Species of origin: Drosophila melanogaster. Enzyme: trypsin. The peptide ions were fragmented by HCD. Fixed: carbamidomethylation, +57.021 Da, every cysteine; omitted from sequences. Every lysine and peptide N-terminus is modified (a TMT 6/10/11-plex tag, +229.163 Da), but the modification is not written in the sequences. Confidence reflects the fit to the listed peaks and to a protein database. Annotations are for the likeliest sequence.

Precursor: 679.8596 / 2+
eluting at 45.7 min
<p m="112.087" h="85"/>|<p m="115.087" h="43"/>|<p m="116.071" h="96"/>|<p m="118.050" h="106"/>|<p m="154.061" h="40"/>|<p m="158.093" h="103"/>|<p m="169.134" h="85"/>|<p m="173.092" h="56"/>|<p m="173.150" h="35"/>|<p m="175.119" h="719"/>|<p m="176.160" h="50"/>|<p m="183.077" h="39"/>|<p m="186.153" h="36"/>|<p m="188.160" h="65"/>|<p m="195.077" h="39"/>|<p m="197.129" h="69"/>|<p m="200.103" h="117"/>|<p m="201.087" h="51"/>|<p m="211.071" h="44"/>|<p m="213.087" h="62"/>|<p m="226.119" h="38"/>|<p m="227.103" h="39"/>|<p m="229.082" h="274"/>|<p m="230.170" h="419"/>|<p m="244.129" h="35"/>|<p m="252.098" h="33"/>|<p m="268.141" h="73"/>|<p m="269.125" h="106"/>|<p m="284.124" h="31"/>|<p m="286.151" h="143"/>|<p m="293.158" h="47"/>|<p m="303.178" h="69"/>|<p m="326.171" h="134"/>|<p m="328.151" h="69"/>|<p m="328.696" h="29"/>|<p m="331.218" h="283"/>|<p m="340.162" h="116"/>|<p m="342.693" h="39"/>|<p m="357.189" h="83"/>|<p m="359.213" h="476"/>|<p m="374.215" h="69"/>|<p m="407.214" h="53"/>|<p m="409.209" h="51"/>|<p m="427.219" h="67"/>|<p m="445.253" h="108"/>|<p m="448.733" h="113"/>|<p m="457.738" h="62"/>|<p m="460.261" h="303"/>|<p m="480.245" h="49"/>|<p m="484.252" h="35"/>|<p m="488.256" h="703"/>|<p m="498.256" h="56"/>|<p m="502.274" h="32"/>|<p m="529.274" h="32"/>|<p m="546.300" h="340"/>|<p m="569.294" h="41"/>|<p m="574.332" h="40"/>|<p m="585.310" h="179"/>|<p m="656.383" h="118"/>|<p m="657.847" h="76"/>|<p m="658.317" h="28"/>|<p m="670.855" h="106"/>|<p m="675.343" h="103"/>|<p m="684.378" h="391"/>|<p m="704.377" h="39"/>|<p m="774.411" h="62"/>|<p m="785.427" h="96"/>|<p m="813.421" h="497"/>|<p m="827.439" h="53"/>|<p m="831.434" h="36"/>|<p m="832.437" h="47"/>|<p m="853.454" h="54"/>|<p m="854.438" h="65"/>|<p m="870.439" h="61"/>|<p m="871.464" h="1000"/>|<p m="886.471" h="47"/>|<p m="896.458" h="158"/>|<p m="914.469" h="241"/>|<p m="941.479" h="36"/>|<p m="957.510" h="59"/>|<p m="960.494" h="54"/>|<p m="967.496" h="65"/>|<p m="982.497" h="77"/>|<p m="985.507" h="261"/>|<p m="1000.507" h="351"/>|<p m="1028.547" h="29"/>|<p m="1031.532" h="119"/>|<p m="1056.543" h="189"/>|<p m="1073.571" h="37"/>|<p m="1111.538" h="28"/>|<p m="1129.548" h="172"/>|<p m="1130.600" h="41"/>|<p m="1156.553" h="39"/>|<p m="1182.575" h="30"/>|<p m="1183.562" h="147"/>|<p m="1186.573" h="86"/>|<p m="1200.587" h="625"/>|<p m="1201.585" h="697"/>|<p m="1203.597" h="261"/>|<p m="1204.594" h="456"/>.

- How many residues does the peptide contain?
  Residue count: 10.

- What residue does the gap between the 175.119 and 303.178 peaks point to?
  The spacing of 128.059 matches glutamine (Q), whose residue mass is 128.059.

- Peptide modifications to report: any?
  Modifications to report: none.

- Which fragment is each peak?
  y1 at 175.119, y2 at 303.178, y3 at 374.215, y4 at 445.253, y5 at 546.300, y6 at 675.343, y7 at 774.411, y8 at 871.464, y9 at 1000.507, b1 at 359.213, b2 at 488.256, b3 at 585.310, b4 at 684.378, b5 at 813.421, b6 at 914.469, b7 at 985.507, b8 at 1056.543, y1-NH3 at 158.093, y2-NH3 at 286.151, y3-NH3 at 357.189, y5-NH3 at 529.274, y6-NH3 at 658.317, y8-H2O at 853.454, y8-NH3 at 854.438, y9-H2O at 982.497, b6-H2O at 896.458, b7-H2O at 967.496, a1 at 331.218, a2 at 460.261, a4 at 656.383, a5 at 785.427, a6 at 886.471, a7 at 957.510, a8 at 1028.547, precursor-H2O 2+ at 670.855, PV-CO internal at 169.134, TA internal at 173.092, PV internal at 197.129, AQ internal at 200.103, TAA-H2O internal at 226.119, EP internal at 227.103, TAA internal at 244.129, EPV internal at 326.171, PVET internal at 427.219, PVETA internal at 498.256, PVETAA internal at 569.294, imm. R-NH3 at 112.087, intact tag at 230.170

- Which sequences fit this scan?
  #1 EEPVETAAQR (0.99)

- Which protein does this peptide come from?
  Small ribosomal subunit protein mS31 (mRpS31, Q95S88), residues 52 to 61.